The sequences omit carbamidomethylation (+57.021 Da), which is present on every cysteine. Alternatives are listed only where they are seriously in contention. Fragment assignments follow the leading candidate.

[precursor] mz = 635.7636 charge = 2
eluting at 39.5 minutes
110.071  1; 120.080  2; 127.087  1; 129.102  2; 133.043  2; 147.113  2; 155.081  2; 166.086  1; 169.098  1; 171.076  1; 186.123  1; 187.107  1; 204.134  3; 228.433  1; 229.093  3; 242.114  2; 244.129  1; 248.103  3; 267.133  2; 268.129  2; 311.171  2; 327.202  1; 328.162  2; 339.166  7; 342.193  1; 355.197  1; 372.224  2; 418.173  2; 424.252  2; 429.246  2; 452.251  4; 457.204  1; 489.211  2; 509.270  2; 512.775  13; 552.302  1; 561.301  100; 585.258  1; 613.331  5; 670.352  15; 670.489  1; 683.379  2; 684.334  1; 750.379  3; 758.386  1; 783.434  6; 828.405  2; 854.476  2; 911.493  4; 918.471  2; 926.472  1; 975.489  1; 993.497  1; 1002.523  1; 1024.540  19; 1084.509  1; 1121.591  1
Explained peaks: y1 = 166.086, y2 = 267.133, b2 = 229.093, b3 = 328.162, b4 = 457.204, b5 = 585.258, b6 = 684.334, imm(F) = 120.080, imm(C(cam)) = 133.043
Sequence: NNVEQVCCTF
Confidence in the match: 90%
Elemental formula: C51H79N15O19S2
Calculated mass: 1269.5118 Da
Explained intensity: 6%
Backbone bonds with an ion: 7 of 9
Source protein: Collagen alpha-1(VI) chain (Col6a1, D3ZUL3)
Protein's organism: Rattus norvegicus
Precursor neutral mass: 1269.513 Da
Cleavage: one end was not made by the enzyme
Residues the ladder does not order: none

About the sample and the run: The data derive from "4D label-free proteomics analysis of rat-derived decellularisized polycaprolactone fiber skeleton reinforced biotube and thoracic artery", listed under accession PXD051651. The sample was sourced from Rattus norvegicus. Conditions of this sample: material: decellularized polycaprolactone fiber reinforced biotube. Digestion of the proteins employed trypsin. Acquired on Orbitrap Fusion with HCD.